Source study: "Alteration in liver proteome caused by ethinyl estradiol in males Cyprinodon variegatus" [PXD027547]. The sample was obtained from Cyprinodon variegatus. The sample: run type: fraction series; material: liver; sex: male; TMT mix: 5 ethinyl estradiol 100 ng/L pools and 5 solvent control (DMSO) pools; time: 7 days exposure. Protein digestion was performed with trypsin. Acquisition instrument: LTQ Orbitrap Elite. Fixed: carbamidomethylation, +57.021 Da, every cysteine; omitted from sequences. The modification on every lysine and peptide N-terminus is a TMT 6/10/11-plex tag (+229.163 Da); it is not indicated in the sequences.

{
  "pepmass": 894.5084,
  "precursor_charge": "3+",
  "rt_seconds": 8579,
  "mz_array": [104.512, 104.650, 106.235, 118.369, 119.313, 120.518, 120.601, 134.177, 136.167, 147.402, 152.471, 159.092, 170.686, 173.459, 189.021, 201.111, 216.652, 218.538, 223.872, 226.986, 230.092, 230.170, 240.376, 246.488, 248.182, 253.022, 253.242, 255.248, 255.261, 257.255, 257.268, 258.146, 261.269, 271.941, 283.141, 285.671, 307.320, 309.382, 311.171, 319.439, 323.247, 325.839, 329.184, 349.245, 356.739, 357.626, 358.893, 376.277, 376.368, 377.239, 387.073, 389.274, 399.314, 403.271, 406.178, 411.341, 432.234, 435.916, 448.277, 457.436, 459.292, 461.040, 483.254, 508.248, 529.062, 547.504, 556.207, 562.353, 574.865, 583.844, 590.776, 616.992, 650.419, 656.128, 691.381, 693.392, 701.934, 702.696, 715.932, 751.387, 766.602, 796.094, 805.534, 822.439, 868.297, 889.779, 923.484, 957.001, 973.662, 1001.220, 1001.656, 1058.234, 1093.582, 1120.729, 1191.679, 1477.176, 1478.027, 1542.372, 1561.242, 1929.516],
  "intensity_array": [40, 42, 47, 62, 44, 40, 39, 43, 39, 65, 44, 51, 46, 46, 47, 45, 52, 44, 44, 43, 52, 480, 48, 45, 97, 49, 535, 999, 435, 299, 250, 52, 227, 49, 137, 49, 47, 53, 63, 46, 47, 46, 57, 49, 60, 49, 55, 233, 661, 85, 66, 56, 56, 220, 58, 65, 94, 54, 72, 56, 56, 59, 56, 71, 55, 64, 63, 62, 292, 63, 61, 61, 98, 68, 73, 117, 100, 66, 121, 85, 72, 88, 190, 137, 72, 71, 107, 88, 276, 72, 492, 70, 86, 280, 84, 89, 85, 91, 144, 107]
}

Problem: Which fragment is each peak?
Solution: 1001.656 is b5+, 230.170 is tag ion, 574.865 is b6++, 973.662 is a5+, 376.277 is y1+, 403.271 is b3++, 805.534 is b3+, 822.439 is y4+, 715.932 is b9++, 693.392 is y3+, 923.484 is y5+, 377.239 is b1+, 448.277 is b2+, 562.353 is y2+, 159.092 is Imm-W, 349.245 is a1+

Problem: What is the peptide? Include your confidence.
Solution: FAKPVFPGQSLQTEMWK (0.99)

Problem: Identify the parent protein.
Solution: Peroxisomal multifunctional enzyme type 2 (A0A3Q2GPE7), residues 564 to 580.

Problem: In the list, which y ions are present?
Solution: y1, y2, y3, y4 and y5.

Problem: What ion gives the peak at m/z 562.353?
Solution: You are looking at y2+ at m/z 562.353, which corresponds to the last 2 residues (WK), charge 1+.